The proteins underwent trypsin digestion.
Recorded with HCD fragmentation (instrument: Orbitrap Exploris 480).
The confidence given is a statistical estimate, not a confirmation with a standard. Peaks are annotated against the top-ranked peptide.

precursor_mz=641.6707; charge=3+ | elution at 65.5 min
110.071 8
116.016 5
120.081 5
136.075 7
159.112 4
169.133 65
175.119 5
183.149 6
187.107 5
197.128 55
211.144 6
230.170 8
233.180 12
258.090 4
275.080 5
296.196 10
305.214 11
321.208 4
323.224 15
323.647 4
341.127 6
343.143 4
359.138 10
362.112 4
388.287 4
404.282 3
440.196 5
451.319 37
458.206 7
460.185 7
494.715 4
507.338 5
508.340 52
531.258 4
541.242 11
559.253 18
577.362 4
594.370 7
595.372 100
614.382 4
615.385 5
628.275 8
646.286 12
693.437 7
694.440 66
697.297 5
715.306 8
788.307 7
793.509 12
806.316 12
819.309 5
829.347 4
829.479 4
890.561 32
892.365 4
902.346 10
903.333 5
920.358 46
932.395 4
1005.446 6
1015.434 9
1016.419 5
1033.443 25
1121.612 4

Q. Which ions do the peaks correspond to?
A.
159.112,VS-CO internal
169.133,PV-CO internal
183.149,IP-CO internal
187.107,VS internal
197.128,PV internal
211.144,IP internal
258.090,PC[Carbamidomethyl] internal
275.080,C[Carbamidomethyl]N internal
296.196,PVV internal
305.214,whole tag
341.127,b3-H2O
359.138,b3
362.112,SC[Carbamidomethyl]N internal
451.319,y1
458.206,PC[Carbamidomethyl]TV internal
460.185,b4
508.340,y2
531.258,a5
541.242,b5-H2O
559.253,b5
577.362,y3-H2O
595.372,y3
628.275,b6-H2O
646.286,b6
694.440,y4
788.307,b7-H2O
793.509,y5
806.316,b7
890.561,y6
892.365,a8
902.346,b8-H2O
903.333,b8-NH3
920.358,b8
1005.446,a9
1015.434,b9-H2O
1016.419,b9-NH3
1033.443,b9

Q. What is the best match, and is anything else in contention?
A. TPC[Carbamidomethyl]TVSC[Carbamidomethyl]NIPVVSGK[TMTpro], near certain, 99%